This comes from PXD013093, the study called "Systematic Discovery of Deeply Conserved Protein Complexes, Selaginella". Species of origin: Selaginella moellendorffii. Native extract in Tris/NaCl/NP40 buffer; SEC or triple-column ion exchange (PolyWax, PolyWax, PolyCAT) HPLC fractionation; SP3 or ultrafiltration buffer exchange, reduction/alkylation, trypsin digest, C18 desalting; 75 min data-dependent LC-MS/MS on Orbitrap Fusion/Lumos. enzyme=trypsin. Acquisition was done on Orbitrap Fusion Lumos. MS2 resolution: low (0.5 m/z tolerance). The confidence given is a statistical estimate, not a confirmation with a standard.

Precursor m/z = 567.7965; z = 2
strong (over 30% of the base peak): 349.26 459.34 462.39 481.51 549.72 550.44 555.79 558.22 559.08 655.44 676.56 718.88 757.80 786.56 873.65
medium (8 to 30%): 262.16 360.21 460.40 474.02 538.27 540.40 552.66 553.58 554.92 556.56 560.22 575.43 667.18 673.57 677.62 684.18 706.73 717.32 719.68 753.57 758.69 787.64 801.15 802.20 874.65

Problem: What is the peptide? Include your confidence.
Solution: [+42.0106]-MEGVTLLSSR
Confidence: 0.99

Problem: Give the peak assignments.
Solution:
262.16  y2+
349.26  y3+
360.21  b3+
459.34  b4+
460.40  b4+ 13C
462.39  y4+
481.51  y9++
559.08  prec-H2O++
575.43  y5+
655.44  b6-H2O+
673.57  b6+
676.56  y6+
677.62  y6+ 13C
786.56  b7+
787.64  b7+ 13C
873.65  b8+
874.65  b8+ 13C